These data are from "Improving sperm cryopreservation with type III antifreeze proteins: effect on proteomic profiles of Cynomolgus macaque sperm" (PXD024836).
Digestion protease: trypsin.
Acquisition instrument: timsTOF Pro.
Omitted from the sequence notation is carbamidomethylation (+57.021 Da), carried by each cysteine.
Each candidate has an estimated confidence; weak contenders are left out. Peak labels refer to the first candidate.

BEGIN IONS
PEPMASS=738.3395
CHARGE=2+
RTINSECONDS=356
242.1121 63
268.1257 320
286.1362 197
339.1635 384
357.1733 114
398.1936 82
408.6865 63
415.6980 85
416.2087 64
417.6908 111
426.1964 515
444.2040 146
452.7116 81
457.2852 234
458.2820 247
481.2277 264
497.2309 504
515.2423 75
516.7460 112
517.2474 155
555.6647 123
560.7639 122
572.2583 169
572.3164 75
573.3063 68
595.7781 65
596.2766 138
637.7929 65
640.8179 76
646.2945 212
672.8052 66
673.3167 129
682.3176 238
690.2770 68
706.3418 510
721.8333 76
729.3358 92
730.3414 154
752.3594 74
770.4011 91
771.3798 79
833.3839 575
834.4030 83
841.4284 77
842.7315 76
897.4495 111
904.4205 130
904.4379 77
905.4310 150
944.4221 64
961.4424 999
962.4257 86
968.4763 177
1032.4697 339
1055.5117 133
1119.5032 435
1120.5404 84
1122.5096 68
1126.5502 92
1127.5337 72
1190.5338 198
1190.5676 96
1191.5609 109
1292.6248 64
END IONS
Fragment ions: y_4 (457.2852), y_5 (572.3164), y_8 (833.3839), y_9 (904.4379), y_9 2+ (452.7116), y_10 (961.4424), y_10 2+ (481.2277), y_11 (1032.4697), y_11 2+ (516.7460), y_12 (1119.5032), y_13 (1190.5676), y_13 2+ (595.7781), y_14 2+ (646.2945), b_3 (286.1362), b_4 (357.1733), b_5 (444.2040), b_6 (515.2423), b_7 (572.2583), y_8-NH3 2+ (408.6865), y_10-CH4SO (897.4495), y_10-NH3 (944.4221), y_11-CH4SO (968.4763), y_12-CH4SO (1055.5117), y_13-CH4SO (1126.5502), y_14-NH3 2+ (637.7929), y_15-H2O 2+ (672.8052), y_15-NH3 2+ (673.3167), b_3-H2O (268.1257), b_4-H2O (339.1635), b_5-H2O (426.1964), b_6-H2O (497.2309), b_9-H2O (682.3176), a_5 (416.2087), parent-CH4SO 2+ (706.3418), parent-H2O 2+ (729.3358), y_13 M+1 (1191.5609)
Assignment: [Acetyl]-AATASAGAGGM[Oxidation]DGKPR
Conf.: secure
Other candidates: -
Formula: C58H98N20O23S; Calculated monoisotopic mass: 1474.6834 Da; Cleavages seen: 9 of 15; Stretches of unproven order: A1-A2, G9-M11, G13-R16